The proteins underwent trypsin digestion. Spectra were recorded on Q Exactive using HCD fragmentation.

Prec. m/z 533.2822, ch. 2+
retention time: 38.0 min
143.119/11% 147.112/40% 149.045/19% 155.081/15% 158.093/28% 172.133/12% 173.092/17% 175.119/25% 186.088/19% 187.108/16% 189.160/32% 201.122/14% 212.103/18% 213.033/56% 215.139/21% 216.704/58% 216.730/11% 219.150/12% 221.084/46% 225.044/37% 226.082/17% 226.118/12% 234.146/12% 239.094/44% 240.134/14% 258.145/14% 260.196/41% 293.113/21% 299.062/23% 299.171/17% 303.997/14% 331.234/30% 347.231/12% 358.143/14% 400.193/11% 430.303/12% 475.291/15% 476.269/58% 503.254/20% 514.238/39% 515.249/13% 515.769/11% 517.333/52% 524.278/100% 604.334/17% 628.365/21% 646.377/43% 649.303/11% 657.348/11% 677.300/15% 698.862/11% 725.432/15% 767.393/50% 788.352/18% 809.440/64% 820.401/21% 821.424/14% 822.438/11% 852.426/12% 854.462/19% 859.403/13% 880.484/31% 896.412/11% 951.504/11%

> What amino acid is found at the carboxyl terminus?
Lysine, symbol K.

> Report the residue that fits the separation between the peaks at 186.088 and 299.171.
The distance between the peaks is 113.083, which fits the residue mass of leucine or isoleucine (L/I), 113.084.

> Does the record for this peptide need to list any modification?
No, nothing to report.

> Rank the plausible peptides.
NALYESQLK [confident, 99%]

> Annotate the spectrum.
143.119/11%[n/a] 147.112/40%[y1] 149.045/19%[n/a] 155.081/15%[n/a] 158.093/28%[a2] 172.133/12%[n/a] 173.092/17%[n/a] 175.119/25%[n/a] 186.088/19%[b2] 187.108/16%[n/a] 189.160/32%[n/a] 201.122/14%[n/a] 212.103/18%[n/a] 213.033/56%[n/a] 215.139/21%[n/a] 216.704/58%[n/a] 216.730/11%[n/a] 219.150/12%[n/a] 221.084/46%[n/a] 225.044/37%[n/a] 226.082/17%[n/a] 226.118/12%[n/a] 234.146/12%[n/a] 239.094/44%[n/a] 240.134/14%[n/a] 258.145/14%[n/a] 260.196/41%[y2] 293.113/21%[n/a] 299.062/23%[n/a] 299.171/17%[b3] 303.997/14%[n/a] 331.234/30%[n/a] 347.231/12%[n/a] 358.143/14%[n/a] 400.193/11%[n/a] 430.303/12%[n/a] 475.291/15%[y4] 476.269/58%[y8 2+] 503.254/20%[n/a] 514.238/39%[n/a] 515.249/13%[n/a] 515.769/11%[n/a] 517.333/52%[n/a] 524.278/100%[prec-H2O 2+] 604.334/17%[y5] 628.365/21%[n/a] 646.377/43%[n/a] 649.303/11%[n/a] 657.348/11%[n/a] 677.300/15%[n/a] 698.862/11%[n/a] 725.432/15%[n/a] 767.393/50%[y6] 788.352/18%[b7-H2O] 809.440/64%[n/a] 820.401/21%[n/a] 821.424/14%[n/a] 822.438/11%[n/a] 852.426/12%[n/a] 854.462/19%[n/a] 859.403/13%[n/a] 880.484/31%[y7] 896.412/11%[n/a] 951.504/11%[y8]

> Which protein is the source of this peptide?
Transmembrane protein 181 (TMEM181, A0AAA9TD35), residues 532 to 540.

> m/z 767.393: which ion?
m/z 767.393 is assigned as y6, that is, the last 6 residues (YESQLK), charge 1+.

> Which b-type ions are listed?
b2 and b3.

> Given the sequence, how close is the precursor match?
From the calculated m/z, 533.2824, an error of -0.4 ppm follows.